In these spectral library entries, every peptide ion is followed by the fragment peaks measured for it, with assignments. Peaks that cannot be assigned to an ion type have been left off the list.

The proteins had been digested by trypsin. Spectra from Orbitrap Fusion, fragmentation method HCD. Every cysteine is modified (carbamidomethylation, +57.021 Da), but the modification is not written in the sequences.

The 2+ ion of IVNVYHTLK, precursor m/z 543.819
110.071 17 immonium H
129.102 37 y1-H2O
130.086 15 y1-NH3
136.075 48 immonium Y
147.112 35 y1
185.164 100 a2
213.159 29 b2
327.203 18 b3
661.366 37 y5
760.433 12 y6
874.477 53 y7
Estimated probability: 0.99

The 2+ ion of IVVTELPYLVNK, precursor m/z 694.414
129.102 26 y1-H2O
136.076 49 immonium Y
147.113 20 y1
173.128 12 VT-CO internal
183.113 20 VT-H2O internal
185.165 100 a2
201.123 37 VT internal
213.160 88 b2
215.139 19 EL-CO internal
243.134 12 EL internal
261.123 16 PY internal
261.156 17 y2
312.155 18 VTE-H2O internal
330.166 11 VTE internal
360.224 15 y3
374.207 25 LPY internal
473.275 15 PYLV internal
733.423 66 y6
846.507 19 y7
975.548 12 y8
1076.594 25 y9
1175.661 28 y10
Estimated probability: 0.99

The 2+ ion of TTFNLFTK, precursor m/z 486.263
120.081 100 immonium F
129.102 62 y1-H2O
130.086 92 y1-NH3
147.112 60 y1
175.107 78 a2
185.092 14 b2-H2O
203.102 38 b2
248.160 27 y2
262.118 25 FN internal
375.202 25 FNL internal
395.228 30 y3
508.312 18 y4
622.355 30 y5
769.422 84 y6
870.468 15 y7
Estimated probability: 0.99